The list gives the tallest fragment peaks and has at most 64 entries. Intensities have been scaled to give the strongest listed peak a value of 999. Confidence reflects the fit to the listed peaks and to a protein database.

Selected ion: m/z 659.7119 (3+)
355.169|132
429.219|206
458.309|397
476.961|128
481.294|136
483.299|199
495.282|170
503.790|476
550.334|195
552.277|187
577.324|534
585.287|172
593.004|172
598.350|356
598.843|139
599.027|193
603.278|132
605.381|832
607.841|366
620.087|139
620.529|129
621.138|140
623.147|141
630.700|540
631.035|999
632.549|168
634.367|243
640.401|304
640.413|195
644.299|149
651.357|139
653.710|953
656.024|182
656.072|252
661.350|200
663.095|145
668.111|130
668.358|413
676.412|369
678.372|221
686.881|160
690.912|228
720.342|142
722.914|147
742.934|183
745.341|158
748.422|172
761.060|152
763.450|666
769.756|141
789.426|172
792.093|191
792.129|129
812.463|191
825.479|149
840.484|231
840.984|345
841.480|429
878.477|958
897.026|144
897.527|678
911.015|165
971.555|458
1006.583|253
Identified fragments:
458.309: y4
605.381: y5
676.412: y6
763.450: y7
878.477: y8
1006.583: y9
503.790: y9^2
577.324: y10^2
840.484: y15^2
897.026: y16^2
598.350: y16^3
630.700: y17^3
483.299: b5
971.555: b9
550.334: b10^2
607.841: b11^2
651.357: b12^2
686.881: b13^2
495.282: y9-17^2
598.843: b11-18^2
678.372: b13-17^2
653.710: precursor-18^3
631.035: y17^3 M+1
840.984: y15^2 M+1
841.480: y15^2 M+2
Likeliest peptide: SPLGKDLLFKDSAFGLLR
P(correct): 99%
Molecular formula: C92H149N23O25
Calculated mass: 1976.1095 Da
Bonds covered: 11 of 17
Neutral mass: 1976.114 Da

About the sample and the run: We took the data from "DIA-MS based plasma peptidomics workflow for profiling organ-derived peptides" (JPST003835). The sample was obtained from Mus musculus. Recorded for this sample: material: liver; extract: endogenous peptide extract. Protease treatment was omitted before the peptides were measured. MS used: timsTOF HT.